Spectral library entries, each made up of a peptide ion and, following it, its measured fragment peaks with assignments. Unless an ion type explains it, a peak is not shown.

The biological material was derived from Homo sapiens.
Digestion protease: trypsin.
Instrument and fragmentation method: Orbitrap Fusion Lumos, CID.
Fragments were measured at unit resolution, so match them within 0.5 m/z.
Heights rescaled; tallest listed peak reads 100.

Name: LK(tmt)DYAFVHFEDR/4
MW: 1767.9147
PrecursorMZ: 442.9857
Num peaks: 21
236.20 16 b2 2+
290.13 2 y2
293.76 16 b3 2+
375.25 12 b4 2+
395.29 10 y9 3+
401.77 10 y6 2+
410.80 10 b5 2+
433.63 31 y10 3+
471.31 32 b2
472.30 6 b2 isotope
475.39 37 y7 2+
510.72 97 y8 2+
552.80 25 y11 3+
566.21 2 y4
567.20 1 y4 isotope
586.38 16 b3
587.31 4 b3 isotope
592.25 19 y9 2+
649.94 100 y10 2+
703.34 2 y5
704.23 1 y5 isotope
Estimated probability: 99%

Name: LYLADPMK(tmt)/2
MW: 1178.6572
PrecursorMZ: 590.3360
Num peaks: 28
249.15 7 a2
277.15 15 b2
376.21 15 y1
377.26 4 y1 isotope
390.18 16 b3
391.23 2 b3 isotope
433.27 4 a4
452.21 14 y6 2+
461.27 10 b4
462.17 2 b4 isotope
489.31 6 y2-H2O
507.28 4 y2
508.17 1 y2 isotope
548.31 5 a5
558.21 6 b5-H2O
559.27 2 b5-H2O isotope
576.28 61 b5
577.22 11 b5 isotope
581.48 16 precursor-H2O 2+
604.38 100 y3
605.28 22 y3 isotope
719.40 32 y4
720.35 6 y4 isotope
790.39 23 y5
791.34 4 y5 isotope
804.45 4 b7
903.53 10 y6
904.51 2 y6 isotope
Estimated probability: 99%